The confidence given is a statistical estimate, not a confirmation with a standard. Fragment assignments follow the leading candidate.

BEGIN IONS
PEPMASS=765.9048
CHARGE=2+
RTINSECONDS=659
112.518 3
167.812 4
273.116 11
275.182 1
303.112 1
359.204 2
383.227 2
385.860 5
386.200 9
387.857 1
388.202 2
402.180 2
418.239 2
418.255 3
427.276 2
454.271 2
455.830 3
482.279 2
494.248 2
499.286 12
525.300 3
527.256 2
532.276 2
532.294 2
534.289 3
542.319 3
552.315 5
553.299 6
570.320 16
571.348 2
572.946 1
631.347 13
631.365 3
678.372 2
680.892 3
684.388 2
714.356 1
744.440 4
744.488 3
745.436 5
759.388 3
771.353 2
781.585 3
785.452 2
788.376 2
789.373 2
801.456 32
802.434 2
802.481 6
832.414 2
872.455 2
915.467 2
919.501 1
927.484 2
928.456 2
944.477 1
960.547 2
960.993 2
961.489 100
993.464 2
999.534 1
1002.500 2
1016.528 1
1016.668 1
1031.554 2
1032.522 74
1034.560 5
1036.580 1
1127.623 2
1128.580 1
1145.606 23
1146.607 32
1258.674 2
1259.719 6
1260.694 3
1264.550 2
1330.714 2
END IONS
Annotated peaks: 418.239 (y4), 532.276 (y5 +N), 631.347 (y6 +V), 744.440 (y7 +I), 801.456 (y8 +G), 961.489 (y9 +C(cam)), 1032.522 (y10 +A), 1145.606 (y11 +L), 1258.674 (y12 +L), 273.116 (b3 +(cam)-SGA), 386.200 (b4 +L), 499.286 (b5 +L), 570.320 (b6 +A), 999.534 (b10), 944.477 (y9-NH3), 1128.580 (y11-NH3), 552.315 (b6-H2O), 402.180 (LAC(cam)G internal), 1146.607 (y11 13C)
ID: (cam)-SGALLAC(cam)GIVNSGVR - 65%

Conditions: organism=Mus musculus. Sample details: material: sperm; genotype: wild type; extract: urea lysate, trypsin digest. The digest was prepared with trypsin. Mass spectrometer: timsTOF Pro.